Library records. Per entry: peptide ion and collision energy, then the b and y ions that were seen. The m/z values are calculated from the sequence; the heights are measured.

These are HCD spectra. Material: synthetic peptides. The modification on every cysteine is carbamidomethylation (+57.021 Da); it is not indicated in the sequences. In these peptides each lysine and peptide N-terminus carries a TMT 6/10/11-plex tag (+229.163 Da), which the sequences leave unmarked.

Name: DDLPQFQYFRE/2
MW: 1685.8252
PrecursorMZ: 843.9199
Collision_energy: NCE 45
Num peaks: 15
304.162 40 y2+
345.197 280 b1+
451.230 30 y3+
460.224 999 b2+
573.308 410 b3+
614.293 30 y4+
670.361 30 b4+
742.352 20 y5+
798.419 140 b5+
889.420 20 y6+
945.488 20 b6+
1073.547 10 b7+
1114.532 40 y8+
1227.616 50 y9+
1342.643 10 y10+

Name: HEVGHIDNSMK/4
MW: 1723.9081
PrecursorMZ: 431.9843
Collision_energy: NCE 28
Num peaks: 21
184.118 20 b1++
248.639 20 b2++
254.162 20 y2++
339.849 120 b7+++
367.229 50 b1+
376.276 999 y1+
377.863 100 b8+++
395.214 240 b5++
406.874 50 b9+++
451.756 70 b6++
496.272 40 b2+
507.316 220 y2+
509.269 170 b7++
565.795 20 y8++
566.291 280 b8++
594.348 40 y3+
595.340 40 b3+
609.807 260 b9++
652.362 50 b4+
708.391 20 y4+
789.421 40 b5+

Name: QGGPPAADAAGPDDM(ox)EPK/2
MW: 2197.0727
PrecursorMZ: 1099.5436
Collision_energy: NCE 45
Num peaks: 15
358.229 350 b1+
376.276 230 y1+
415.250 330 b2+
472.272 539 b3+
473.328 999 y2+
569.324 180 b4+
602.371 30 y3+
666.377 40 b5+
737.414 160 b6+
808.451 70 b7+
923.478 370 b8+
994.516 100 b9+
1065.553 70 b10+
1122.574 40 b11+
1334.654 20 b13+

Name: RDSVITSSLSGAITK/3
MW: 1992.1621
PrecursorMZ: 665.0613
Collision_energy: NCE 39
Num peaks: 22
251.153 37 b2++
294.669 74 b3++
344.203 55 b4++
376.276 721 y1+
386.271 37 b1+
400.745 74 b5++
451.269 130 b6++
477.323 999 y2+
494.785 166 b7++
501.298 55 b2+
538.301 481 b8++
590.407 370 y3+
594.843 166 b9++
638.359 166 b10++
661.445 148 y4+
666.870 204 b11++
687.399 74 b4+
702.388 130 b12++
718.466 296 y5+
800.483 55 b5+
805.498 407 y6+
1075.594 111 b8+